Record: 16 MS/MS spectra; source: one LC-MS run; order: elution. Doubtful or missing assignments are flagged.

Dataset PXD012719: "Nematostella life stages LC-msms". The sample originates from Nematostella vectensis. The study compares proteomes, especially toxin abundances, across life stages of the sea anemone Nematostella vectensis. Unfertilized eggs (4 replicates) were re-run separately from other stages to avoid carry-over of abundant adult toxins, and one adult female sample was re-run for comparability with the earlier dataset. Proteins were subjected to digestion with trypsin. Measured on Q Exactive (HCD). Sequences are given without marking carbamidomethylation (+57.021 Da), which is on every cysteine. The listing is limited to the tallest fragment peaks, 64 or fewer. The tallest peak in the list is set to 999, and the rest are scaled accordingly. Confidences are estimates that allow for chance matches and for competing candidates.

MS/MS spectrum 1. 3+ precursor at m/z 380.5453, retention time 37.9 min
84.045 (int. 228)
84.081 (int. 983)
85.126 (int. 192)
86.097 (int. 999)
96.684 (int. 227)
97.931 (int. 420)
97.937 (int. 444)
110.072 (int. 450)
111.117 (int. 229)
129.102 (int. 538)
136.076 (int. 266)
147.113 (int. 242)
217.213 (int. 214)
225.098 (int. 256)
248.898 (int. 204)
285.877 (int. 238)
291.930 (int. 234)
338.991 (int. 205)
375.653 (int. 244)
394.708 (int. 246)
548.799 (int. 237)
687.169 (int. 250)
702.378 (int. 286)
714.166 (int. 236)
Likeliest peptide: no reliable match

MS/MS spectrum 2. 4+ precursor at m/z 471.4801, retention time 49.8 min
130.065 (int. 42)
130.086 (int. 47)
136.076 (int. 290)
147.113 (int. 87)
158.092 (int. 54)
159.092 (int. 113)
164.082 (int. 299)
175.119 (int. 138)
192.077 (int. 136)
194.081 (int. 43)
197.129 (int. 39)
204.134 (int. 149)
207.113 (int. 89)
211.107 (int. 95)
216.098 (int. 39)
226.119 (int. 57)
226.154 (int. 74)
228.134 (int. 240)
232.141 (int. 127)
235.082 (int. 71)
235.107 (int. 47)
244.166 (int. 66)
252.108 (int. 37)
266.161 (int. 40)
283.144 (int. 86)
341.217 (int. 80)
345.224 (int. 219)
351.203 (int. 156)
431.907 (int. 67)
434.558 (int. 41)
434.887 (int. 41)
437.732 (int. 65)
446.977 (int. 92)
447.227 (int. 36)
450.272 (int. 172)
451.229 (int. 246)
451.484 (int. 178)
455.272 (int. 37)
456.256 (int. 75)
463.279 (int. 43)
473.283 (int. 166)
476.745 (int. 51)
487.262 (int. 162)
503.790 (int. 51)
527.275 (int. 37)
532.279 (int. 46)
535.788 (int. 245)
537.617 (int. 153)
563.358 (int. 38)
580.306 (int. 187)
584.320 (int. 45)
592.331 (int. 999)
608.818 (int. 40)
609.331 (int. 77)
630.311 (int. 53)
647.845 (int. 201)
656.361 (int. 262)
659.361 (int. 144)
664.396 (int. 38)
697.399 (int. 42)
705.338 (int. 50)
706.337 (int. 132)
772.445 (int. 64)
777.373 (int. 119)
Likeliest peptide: no peptide assigned

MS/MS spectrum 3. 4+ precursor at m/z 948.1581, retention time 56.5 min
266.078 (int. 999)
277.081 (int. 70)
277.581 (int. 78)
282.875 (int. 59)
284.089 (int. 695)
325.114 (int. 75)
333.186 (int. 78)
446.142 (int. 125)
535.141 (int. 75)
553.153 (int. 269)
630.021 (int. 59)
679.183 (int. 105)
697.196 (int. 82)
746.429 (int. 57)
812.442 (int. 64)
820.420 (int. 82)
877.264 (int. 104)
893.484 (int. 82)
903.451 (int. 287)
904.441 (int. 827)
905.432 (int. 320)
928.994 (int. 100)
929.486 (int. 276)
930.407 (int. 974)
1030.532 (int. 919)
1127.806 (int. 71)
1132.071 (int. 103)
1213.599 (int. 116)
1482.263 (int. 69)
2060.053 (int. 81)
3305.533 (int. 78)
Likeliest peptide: none found

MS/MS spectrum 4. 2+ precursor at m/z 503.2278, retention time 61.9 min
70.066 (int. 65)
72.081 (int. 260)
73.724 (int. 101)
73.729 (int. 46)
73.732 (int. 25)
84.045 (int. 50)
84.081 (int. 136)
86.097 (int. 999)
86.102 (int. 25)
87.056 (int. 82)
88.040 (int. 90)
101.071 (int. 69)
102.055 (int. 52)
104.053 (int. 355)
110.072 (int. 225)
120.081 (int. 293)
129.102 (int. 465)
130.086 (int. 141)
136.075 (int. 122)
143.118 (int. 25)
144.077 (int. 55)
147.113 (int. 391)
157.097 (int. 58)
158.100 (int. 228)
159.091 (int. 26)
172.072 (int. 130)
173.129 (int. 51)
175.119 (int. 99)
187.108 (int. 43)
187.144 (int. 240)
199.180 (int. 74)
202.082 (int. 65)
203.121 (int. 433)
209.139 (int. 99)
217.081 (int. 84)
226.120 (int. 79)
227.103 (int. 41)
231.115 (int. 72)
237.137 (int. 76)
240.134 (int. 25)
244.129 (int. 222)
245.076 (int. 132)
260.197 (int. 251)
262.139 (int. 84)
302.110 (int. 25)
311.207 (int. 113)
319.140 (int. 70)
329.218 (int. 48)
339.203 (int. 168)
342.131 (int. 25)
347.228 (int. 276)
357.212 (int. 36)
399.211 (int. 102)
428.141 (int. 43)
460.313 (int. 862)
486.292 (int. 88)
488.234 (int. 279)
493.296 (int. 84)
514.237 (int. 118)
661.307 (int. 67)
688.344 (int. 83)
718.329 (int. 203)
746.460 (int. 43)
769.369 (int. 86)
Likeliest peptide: unidentified

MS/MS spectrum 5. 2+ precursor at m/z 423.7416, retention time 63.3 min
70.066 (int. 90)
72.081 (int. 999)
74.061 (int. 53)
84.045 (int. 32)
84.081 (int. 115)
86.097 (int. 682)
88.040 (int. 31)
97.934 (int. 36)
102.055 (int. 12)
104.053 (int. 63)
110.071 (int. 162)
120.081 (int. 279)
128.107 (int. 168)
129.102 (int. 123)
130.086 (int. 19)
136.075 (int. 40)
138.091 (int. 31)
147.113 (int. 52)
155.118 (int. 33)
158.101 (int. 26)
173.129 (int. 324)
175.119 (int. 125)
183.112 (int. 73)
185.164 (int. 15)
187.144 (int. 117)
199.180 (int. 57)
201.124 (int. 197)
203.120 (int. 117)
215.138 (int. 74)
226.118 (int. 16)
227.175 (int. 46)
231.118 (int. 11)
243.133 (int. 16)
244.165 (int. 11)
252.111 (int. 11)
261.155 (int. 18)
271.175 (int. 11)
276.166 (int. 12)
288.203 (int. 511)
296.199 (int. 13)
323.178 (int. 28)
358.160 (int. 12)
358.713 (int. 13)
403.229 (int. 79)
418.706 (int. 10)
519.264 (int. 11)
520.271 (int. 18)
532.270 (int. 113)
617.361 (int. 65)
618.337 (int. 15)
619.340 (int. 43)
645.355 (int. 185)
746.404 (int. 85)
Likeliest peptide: no reliable match

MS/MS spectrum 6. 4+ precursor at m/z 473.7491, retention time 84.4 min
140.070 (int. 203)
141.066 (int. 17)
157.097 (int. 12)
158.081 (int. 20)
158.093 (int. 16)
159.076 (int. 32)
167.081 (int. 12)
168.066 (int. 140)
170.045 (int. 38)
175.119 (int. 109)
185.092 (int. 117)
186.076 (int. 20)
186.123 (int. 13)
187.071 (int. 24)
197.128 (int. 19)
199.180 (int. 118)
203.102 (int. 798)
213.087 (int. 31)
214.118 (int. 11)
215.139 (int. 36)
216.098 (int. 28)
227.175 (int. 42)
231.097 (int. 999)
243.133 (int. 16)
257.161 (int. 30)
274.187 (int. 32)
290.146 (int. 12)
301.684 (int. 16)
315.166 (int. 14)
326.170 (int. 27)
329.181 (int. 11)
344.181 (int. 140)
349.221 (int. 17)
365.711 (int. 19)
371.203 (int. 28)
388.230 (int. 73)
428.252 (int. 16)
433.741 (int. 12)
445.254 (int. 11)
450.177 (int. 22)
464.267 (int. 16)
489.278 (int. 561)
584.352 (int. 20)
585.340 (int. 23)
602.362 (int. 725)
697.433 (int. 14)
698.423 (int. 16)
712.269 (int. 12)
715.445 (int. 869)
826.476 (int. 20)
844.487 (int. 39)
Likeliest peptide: LIREELKNLADFCDR
Est. probability: 0.90
Mods: only the fixed ones
Error: +2.7 ppm
Share of listed intensity explained: 6%
Species: Nematostella vectensis
Ion assignments: [(175.119, "y1"), (290.146, "y2"), (450.177, "y3"), (712.269, "y5"), (227.175, "b2"), (158.093, "y1-NH3"), (199.180, "a2")]

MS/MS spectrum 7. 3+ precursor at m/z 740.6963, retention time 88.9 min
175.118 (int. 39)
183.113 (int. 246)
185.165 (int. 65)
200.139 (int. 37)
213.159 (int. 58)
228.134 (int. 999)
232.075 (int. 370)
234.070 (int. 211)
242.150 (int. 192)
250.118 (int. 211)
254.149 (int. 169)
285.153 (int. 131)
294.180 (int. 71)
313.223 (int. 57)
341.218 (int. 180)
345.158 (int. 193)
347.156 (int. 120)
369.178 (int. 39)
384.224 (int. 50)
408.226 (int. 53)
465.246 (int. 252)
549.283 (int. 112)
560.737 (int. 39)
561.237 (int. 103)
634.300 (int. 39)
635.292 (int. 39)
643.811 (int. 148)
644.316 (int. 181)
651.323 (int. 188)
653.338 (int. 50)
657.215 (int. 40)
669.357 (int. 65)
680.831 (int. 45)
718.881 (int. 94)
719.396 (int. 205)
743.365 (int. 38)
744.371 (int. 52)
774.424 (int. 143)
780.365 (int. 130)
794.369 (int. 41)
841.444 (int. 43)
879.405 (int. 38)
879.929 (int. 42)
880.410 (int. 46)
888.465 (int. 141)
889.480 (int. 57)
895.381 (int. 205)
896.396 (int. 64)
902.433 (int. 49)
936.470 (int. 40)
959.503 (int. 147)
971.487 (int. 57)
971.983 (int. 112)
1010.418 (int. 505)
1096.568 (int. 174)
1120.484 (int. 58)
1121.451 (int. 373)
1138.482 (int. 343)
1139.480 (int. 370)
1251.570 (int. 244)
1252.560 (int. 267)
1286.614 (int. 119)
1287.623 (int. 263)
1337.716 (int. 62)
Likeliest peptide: unassigned

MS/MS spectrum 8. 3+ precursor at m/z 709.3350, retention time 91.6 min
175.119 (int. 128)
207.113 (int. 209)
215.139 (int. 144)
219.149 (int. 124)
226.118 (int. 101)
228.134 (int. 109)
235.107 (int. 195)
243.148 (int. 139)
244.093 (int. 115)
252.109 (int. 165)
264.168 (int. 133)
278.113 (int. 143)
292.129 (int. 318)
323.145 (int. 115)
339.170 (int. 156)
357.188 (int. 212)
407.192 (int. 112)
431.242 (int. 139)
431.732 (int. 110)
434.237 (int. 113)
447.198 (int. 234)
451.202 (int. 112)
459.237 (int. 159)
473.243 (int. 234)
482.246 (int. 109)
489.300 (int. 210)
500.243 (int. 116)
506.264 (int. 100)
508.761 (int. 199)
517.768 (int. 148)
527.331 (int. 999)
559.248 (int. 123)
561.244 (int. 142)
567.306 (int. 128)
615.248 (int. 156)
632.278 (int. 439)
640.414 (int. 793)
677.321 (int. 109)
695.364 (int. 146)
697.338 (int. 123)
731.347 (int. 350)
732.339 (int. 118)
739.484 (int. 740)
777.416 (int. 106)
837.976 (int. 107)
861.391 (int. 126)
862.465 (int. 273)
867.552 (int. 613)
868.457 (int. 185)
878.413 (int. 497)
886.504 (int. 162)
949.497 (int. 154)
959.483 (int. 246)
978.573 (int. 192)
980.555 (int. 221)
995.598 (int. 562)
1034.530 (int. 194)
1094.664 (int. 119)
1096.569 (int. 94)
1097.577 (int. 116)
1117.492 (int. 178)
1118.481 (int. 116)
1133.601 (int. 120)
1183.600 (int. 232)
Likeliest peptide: YAGGQSLAGDQSLFVANHQY
Est. probability: 0.90
Mods: none
Error: -1.6 ppm
Share of listed intensity explained: 25%
Ion assignments: [(447.198, "y3"), (561.244, "y4"), (632.278, "y5"), (731.347, "y6"), (878.413, "y7"), (235.107, "b2"), (292.129, "b3"), (677.321, "b7"), (615.248, "y5-NH3"), (861.391, "y7-NH3"), (1117.492, "b12-H2O"), (1118.481, "b12-NH3"), (207.113, "a2"), (244.093, "internal AGD"), (323.145, "internal ANH"), (451.202, "internal ANHQ")]
Likely also present: NKNPPPDVTAVQQVLPAIAR (3+, m/z 710.07): y1 175.119, b3 357.188, y5 527.331, y6 640.414, y7 739.484, y9 995.598, b10 1034.530, y10 1094.664, b11 1133.601

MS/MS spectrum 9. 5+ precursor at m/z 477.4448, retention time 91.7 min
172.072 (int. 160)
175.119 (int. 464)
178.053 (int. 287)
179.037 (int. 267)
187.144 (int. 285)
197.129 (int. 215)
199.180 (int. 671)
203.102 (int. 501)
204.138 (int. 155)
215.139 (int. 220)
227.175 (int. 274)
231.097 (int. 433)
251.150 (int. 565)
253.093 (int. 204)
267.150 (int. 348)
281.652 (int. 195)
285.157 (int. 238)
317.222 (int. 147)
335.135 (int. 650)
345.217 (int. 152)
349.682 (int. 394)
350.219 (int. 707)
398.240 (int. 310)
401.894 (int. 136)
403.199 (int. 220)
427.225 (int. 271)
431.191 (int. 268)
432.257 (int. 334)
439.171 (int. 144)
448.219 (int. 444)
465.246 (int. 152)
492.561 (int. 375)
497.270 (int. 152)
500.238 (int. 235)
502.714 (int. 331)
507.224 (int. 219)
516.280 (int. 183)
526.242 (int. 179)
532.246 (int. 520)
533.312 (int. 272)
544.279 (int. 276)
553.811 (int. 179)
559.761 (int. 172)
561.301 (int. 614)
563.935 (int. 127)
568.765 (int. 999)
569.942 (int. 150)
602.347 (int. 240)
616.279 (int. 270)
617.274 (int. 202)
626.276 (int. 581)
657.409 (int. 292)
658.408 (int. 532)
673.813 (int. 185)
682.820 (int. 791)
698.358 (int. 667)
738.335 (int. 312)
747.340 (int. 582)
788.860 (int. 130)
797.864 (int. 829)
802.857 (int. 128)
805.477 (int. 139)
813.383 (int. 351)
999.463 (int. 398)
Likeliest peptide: no confident match

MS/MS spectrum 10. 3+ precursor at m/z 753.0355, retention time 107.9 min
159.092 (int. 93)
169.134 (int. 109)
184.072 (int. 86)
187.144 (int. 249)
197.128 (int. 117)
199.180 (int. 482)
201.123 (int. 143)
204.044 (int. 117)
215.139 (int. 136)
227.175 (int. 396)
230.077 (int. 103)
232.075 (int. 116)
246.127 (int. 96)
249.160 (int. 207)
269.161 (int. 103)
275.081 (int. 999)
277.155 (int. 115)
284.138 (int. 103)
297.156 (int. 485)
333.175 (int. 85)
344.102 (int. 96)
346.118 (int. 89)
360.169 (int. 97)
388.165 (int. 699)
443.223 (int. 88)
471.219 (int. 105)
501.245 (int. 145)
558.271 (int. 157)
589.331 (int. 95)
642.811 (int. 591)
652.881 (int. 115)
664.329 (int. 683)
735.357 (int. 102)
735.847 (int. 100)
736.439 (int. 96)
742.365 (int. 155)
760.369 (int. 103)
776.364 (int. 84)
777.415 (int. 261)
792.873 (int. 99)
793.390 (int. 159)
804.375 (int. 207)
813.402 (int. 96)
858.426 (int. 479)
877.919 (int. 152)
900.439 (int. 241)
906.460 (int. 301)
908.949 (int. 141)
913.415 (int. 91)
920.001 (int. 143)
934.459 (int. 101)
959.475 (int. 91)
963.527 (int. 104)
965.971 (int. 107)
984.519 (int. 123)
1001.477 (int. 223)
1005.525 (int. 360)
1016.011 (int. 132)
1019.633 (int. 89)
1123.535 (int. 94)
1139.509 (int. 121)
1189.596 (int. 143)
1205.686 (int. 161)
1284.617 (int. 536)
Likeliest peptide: YLESSTLGCQIVELPYAGEK
Est. probability: 0.90
Mods: only the fixed ones
Error: -6.1 ppm
Share of listed intensity explained: 18%
Species: Nematostella vectensis
Ion assignments: [(333.175, "y3"), (284.138, "y5++"), (664.329, "y6"), (777.415, "y7"), (906.460, "y8"), (1005.525, "y9"), (277.155, "b2"), (1139.509, "b10"), (249.160, "a2")]

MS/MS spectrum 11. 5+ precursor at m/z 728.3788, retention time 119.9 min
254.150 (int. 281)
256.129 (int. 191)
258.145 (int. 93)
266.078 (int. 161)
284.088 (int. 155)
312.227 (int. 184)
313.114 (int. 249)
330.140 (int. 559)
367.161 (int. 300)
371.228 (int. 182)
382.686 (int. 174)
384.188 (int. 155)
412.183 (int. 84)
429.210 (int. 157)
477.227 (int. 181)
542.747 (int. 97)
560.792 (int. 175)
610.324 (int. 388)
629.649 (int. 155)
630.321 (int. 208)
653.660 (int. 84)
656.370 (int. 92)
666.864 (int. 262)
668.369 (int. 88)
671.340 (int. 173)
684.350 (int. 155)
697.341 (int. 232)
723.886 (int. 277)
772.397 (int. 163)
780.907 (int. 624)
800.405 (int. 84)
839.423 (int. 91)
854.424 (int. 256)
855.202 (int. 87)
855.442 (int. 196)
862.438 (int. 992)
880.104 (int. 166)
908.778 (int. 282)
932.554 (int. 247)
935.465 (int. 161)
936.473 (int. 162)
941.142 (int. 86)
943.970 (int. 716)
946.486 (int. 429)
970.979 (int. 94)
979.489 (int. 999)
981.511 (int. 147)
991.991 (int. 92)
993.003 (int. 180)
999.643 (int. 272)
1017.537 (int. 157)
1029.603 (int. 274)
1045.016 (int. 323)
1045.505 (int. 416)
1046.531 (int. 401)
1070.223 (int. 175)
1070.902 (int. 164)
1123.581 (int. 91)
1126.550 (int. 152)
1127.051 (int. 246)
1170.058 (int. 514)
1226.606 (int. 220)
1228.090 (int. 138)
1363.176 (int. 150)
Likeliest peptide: unidentified

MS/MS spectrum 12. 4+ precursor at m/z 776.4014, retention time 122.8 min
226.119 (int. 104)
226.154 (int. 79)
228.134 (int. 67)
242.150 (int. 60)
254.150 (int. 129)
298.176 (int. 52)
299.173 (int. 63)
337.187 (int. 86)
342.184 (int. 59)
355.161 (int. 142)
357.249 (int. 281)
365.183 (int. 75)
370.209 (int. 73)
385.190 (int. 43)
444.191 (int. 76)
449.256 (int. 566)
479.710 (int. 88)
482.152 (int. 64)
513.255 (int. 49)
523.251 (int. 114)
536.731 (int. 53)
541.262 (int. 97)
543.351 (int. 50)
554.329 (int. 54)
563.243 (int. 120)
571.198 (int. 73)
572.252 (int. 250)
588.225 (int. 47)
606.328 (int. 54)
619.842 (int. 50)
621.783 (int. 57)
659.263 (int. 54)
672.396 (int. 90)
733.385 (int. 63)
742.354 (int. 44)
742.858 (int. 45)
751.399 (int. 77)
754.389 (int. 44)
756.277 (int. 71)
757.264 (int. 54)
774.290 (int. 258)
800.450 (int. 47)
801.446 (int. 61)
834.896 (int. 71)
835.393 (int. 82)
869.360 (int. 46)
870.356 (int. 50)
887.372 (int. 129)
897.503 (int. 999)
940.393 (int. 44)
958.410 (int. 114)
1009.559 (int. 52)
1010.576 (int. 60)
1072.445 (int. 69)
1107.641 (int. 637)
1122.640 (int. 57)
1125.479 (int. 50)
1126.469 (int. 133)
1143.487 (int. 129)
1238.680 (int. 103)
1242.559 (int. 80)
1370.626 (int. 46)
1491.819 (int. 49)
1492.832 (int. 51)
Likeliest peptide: QGDSEAADLANAVQLQGPVMPIPQESVPIK
Est. probability: 0.99
Mods: none
Error: +2.0 ppm
Share of listed intensity explained: 75%
Species: Nematostella vectensis
Ion assignments: [(357.249, "y3"), (543.351, "y5"), (672.396, "y6"), (800.450, "y7"), (897.503, "y8"), (449.256, "y8++"), (1107.641, "y10"), (554.329, "y10++"), (1238.680, "y11"), (619.842, "y11++"), (1491.819, "y14"), (588.225, "b6"), (659.263, "b7"), (774.290, "b8"), (887.372, "b9"), (958.410, "b10"), (1072.445, "b11"), (1143.487, "b12"), (1242.559, "b13"), (1370.626, "b14"), (801.446, "y15-H2O++"), (571.198, "b6-NH3"), (756.277, "b8-H2O"), (757.264, "b8-NH3"), (869.360, "b9-H2O"), (940.393, "b10-H2O"), (1125.479, "b12-H2O"), (1126.469, "b12-NH3"), (226.119, "internal PQ"), (228.134, "internal VQ"), (242.150, "internal QL"), (254.150, "internal GPV"), (299.173, "internal LAN"), (342.184, "internal MPI"), (355.161, "internal PQE"), (370.209, "internal QLQ"), (385.190, "internal GPVM"), (541.262, "internal PQESV"), (870.356, "b9-H2O iso1"), (1492.832, "y14 iso1")]

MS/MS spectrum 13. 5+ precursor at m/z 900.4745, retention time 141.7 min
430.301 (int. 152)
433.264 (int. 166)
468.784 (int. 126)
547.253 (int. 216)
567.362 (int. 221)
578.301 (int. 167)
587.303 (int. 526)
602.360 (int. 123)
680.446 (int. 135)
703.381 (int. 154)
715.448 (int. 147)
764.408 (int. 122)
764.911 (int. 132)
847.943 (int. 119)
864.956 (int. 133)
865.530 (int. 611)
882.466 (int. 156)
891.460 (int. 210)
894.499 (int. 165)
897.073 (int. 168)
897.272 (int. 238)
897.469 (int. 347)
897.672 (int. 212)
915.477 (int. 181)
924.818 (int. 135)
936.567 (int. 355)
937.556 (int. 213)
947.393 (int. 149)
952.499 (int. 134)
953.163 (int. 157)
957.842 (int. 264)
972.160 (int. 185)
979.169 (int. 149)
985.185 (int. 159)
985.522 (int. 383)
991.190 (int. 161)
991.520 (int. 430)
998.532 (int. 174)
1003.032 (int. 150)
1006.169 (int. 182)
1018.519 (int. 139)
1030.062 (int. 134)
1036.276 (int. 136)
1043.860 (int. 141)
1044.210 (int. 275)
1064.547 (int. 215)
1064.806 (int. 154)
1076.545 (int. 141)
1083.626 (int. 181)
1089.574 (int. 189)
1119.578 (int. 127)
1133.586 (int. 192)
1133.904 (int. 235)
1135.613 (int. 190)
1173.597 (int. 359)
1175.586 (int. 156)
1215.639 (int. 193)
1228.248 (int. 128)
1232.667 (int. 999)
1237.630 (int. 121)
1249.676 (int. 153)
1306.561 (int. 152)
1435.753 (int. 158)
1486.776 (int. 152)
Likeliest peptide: QAGSIRYIFVNWKMVEVLAEEAHVVTPMSEFAGQIHAIVK
Est. probability: 0.90
Mods: none
Error: +0.4 ppm
Share of listed intensity explained: 38%
Species: Nematostella vectensis
Ion assignments: [(430.301, "y4"), (567.362, "y5"), (680.446, "y6"), (865.530, "y8"), (433.264, "y8++"), (936.567, "y9"), (468.784, "y9++"), (1083.626, "y10"), (764.408, "y14++"), (979.169, "y27+++"), (1135.613, "b10"), (1249.676, "b11"), (1435.753, "b12"), (847.943, "b14++"), (897.469, "b15++"), (891.460, "b23+++"), (991.190, "b26+++"), (1173.597, "y22-H2O++"), (1003.032, "b17-NH3++"), (897.073, "precursor-NH3^5"), (764.911, "y14++ iso1"), (897.272, "precursor-NH3^5 iso1"), (991.520, "b26+++ iso1")]

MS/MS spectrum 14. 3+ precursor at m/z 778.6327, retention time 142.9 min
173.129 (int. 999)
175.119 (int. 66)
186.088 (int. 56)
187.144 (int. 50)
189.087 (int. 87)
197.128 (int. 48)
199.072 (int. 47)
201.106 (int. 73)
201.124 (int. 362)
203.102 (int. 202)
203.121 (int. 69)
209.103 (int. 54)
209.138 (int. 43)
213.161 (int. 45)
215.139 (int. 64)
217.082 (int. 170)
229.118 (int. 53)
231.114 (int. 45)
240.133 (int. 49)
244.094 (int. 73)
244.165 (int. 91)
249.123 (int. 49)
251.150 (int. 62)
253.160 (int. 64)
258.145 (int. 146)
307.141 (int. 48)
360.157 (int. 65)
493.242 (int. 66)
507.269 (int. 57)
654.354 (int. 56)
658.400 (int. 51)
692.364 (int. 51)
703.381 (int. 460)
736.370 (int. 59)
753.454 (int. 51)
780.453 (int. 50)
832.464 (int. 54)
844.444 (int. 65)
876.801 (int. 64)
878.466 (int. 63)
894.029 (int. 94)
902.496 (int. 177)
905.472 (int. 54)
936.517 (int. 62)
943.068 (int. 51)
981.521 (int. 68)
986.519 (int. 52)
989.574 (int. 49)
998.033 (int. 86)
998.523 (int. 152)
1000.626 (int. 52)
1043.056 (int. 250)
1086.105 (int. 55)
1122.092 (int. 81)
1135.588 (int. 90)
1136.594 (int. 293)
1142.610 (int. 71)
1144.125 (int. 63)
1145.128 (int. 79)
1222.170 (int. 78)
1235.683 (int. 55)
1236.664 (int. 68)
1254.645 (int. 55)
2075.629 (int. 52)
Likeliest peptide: unidentified

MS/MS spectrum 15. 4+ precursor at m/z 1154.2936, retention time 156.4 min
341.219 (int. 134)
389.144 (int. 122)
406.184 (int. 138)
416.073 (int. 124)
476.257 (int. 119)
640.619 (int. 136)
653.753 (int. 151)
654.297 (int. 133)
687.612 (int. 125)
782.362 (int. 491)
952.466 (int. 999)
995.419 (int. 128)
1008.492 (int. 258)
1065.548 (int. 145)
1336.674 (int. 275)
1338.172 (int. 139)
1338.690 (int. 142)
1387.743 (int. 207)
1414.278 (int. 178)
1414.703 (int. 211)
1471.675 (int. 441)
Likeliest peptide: no reliable match

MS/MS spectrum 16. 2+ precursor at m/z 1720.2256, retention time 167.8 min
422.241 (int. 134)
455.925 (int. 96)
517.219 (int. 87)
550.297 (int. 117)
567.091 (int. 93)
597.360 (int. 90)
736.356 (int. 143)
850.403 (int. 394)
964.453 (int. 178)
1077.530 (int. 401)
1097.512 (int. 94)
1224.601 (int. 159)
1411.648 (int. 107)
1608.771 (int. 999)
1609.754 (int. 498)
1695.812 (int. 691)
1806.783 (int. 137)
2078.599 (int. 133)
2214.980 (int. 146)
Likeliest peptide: GLCGDMNGEQYDEFQSPTGEFLNNADQFQK
Est. probability: 0.90
Mods: only the fixed ones
Error: -1.1 ppm
Share of listed intensity explained: 72%
Species: Nematostella vectensis
Ion assignments: [(422.241, "y3"), (550.297, "y4"), (736.356, "y6"), (850.403, "y7"), (964.453, "y8"), (1077.530, "y9"), (1224.601, "y10"), (1608.771, "y14"), (1695.812, "y15"), (2214.980, "y19")]